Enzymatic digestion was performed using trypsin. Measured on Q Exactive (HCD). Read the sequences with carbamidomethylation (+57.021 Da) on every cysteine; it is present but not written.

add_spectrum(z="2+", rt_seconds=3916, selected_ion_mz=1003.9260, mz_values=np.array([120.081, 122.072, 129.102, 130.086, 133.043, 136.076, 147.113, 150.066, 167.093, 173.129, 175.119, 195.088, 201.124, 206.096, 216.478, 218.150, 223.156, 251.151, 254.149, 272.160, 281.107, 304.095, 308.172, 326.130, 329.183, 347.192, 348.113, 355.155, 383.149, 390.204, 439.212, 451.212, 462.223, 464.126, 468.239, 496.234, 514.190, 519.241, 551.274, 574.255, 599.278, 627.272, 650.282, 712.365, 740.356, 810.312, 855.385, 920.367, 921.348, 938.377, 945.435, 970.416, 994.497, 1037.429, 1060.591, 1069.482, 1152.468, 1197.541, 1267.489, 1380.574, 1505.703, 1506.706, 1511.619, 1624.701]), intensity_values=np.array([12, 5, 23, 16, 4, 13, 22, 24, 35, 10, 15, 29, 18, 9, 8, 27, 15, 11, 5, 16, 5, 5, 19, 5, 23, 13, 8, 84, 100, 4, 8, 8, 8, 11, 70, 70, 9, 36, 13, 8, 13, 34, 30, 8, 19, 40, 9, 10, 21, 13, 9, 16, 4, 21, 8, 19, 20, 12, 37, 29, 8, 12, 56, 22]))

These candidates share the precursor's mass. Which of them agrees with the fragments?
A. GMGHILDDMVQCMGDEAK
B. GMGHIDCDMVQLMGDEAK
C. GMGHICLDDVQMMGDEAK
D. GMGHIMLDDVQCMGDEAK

Answer D: GMGHIMLDDVQCMGDEAK.

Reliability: confident, 99%
Ions assigned: 129.102 y1-H2O+, 130.086 y1-NH3+, 133.043 immonium C(cam), 147.113 y1+, 167.093 int. GH-CO, 195.088 int. GH, 201.124 y2-NH3+, 218.150 y2+, 223.156 int. HI-CO, 251.151 int. HI, 304.095 int. MGD, 308.172 int. GHI, 326.130 int. MGH, 329.183 y3-H2O+, 347.192 y3+, 355.155 a4+, 383.149 b4+, 439.212 int. MGHI, 462.223 y4+, 464.126 int. CMGD, 468.239 a5+, 496.234 b5+, 519.241 y5+, 599.278 b11++, 627.272 b6+, 650.282 y6+, 712.365 a7+, 740.356 b7+, 810.312 y7+, 855.385 b8+, 920.367 y8-H2O+, 921.348 y8-NH3+, 938.377 y8+, 970.416 b9+, 1037.429 y9+, 1069.482 b10+, 1152.468 y10+, 1197.541 b11+, 1267.489 y11+, 1380.574 y12+, 1511.619 y13+, 1624.701 y14+